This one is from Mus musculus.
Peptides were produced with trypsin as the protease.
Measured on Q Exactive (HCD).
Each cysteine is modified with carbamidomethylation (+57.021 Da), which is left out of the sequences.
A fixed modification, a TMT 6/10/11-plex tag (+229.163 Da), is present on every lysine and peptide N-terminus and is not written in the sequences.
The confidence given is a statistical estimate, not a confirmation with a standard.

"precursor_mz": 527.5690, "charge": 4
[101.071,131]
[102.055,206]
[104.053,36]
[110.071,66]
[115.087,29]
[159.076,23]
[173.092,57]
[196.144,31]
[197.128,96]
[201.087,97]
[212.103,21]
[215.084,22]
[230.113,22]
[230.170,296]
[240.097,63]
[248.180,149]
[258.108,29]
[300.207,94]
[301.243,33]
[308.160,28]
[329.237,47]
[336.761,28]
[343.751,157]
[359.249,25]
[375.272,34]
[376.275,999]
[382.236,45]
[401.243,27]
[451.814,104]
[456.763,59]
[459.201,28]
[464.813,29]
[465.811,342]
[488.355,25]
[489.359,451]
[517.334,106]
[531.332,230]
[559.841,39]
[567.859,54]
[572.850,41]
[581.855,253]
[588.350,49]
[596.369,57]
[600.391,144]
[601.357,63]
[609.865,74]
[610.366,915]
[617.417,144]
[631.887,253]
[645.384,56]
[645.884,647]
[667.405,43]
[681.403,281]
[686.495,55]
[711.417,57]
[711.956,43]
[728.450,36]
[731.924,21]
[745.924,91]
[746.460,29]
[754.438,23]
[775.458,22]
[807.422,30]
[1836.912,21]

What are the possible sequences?
VKPFMTGAAEQIK
Posterior probability: 0.99

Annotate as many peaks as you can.
immonium Q 101.071, immonium E 102.055, immonium M 104.053, int. TG 159.076, int. AE-CO 173.092, int. AE 201.087, int. TGA-H2O 212.103, int. TGA 230.113, tag ion 230.170, int. EQ-H2O 240.097, int. EQ 258.108, a1 301.243, b1 329.237, b2^2 343.751, y1-NH3 359.249, y1 376.275, b4^2 465.811, y2 489.359, b5^2 531.332, b6-H2O^2 572.850, b6^2 581.855, y3-NH3 600.391, b7-H2O^2 601.357, b7^2 610.366, y3 617.417, b8^2 645.884, b9^2 681.403, b2 686.495, y4-H2O 728.450, b10^2 745.924, y4 746.460

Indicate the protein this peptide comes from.
Translationally-controlled tumor protein (Tpt1, P63028), residues 111 to 123.